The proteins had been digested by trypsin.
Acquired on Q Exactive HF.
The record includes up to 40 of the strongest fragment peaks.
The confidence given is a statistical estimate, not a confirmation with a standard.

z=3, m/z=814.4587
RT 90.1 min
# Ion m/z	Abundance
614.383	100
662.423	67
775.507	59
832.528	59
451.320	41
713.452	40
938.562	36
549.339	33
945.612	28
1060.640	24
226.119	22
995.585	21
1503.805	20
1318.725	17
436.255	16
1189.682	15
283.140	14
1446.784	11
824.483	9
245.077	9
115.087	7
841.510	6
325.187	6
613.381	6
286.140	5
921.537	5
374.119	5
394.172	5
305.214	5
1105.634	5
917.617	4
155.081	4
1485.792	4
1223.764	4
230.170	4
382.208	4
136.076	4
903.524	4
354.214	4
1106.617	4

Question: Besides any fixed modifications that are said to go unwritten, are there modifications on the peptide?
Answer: Yes, it bears a TMTpro tag on the N-terminus and a TMTpro tag on K16.

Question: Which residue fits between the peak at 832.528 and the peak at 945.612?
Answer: For a gap of 113.084, the match is leucine or isoleucine (L/I), with residue mass 113.084.

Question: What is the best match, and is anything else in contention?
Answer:
#1 (+304.21)-MILIGIDEEQGPQVYK(+304.21) [high, 99%]

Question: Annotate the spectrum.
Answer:
* 614.38 = y2
* 662.42 = b3
* 775.51 = b4
* 832.53 = b5
* 451.32 = y1
* 713.45 = y3
* 938.56 = y5
* 549.34 = b2
* 945.61 = b6
* 1060.64 = b7
* 226.12 = int PQ
* 995.59 = y6
* 1503.81 = b11
* 1318.73 = b9
* 436.26 = b1
* 1189.68 = b8
* 283.14 = int QGP
* 1446.78 = b10
* 824.48 = y4-NH3
* 245.08 = int DE
* 841.51 = y4
* 325.19 = int PQV
* 286.14 = int GID
* 921.54 = y5-NH3
* 374.12 = int DEE
* 305.21 = whole tag
* 917.62 = a6
* 155.08 = int GP
* 1485.79 = b11-H2O
* 382.21 = int GPQV
* 136.08 = imm. Y
* 1106.62 = y7-NH3

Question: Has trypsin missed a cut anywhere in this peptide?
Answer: Zero missed sites.

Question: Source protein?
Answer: Proteasome subunit alpha type-6 (Psma6, P60901), residues 138 to 153.